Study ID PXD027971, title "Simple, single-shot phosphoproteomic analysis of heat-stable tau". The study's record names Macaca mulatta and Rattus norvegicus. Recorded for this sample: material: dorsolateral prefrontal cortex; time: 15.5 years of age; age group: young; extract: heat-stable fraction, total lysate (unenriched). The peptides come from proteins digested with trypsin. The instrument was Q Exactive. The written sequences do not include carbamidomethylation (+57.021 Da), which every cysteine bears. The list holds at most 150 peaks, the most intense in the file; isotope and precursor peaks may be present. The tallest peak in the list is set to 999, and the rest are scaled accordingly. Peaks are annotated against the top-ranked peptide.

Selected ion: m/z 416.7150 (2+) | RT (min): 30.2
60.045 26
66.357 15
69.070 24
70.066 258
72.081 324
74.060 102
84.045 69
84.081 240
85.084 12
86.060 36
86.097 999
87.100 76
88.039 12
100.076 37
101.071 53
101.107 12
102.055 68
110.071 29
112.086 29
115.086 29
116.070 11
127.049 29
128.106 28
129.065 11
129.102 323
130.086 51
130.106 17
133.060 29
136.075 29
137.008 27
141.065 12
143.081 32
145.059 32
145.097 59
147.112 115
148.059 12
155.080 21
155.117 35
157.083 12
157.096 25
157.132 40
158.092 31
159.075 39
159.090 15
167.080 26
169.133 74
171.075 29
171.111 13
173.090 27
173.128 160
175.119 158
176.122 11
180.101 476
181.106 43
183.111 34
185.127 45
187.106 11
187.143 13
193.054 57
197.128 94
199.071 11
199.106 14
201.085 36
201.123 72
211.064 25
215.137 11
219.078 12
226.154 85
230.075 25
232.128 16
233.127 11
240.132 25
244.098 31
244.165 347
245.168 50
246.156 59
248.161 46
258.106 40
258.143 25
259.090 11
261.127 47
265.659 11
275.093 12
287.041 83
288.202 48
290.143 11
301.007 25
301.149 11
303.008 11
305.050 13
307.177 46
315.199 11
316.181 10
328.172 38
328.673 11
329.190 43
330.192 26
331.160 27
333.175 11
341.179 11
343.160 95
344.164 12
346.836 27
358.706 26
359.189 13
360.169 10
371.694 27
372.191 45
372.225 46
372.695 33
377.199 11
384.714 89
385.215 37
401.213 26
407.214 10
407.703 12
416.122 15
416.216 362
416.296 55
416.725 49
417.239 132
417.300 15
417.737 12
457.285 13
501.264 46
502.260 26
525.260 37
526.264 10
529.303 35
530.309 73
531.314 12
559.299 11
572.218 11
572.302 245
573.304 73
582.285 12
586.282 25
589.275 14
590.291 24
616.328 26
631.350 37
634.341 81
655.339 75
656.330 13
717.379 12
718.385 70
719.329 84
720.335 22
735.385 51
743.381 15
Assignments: y1 +K 147.112 | y2 +P 244.165 | y3 +A 315.199 | y4 +G 372.225 | y5 +E 501.264 | y6 +A 572.302 | y7 +M(ox) 719.329 | y7(2+) 360.169 | b2 +LM(ox) 261.127 | y1-H2O 129.102 | y1-NH3 130.086 | y2-H2O 226.154 | y7-CH4SO 655.339 | y7-CH4SO(2+) 328.172 | b2-CH4SO 197.128 | a2 233.127 | precursor-CH4SO(2+) 384.714 | precursor-H2O(2+) 407.703 | AEG internal 258.106 | immonium P 70.066 | immonium E-H2O 84.045 | immonium K-NH3 84.081 | immonium L/I 86.097 | immonium K 101.107 | immonium E 102.055 | immonium K-NH3 isotope 85.084 | immonium L/I isotope 87.100 | y1-H2O isotope 130.106 | y2 isotope 245.168 | y7-CH4SO(2+) isotope 328.673 | precursor-CH4SO(2+) isotope 385.215 | y6 isotope 573.304 | y7 isotope 720.335
Putative peptide: LM(ox)AEGAPK
How sure: very high
Modified residues: oxidation on M2
Chemical formula: C35H61N9O12S
Theoretical neutral mass: 831.4160 Da
Precursor error: -0.7 ppm
Backbone bonds with an ion: 7 of 7
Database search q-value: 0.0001
Source protein: Neural cell adhesion molecule L1 (L1CAM, A0A5F8A8K1)
Residues: 266-273
Measured neutral mass: 831.415 Da
Order not shown by the fragments: none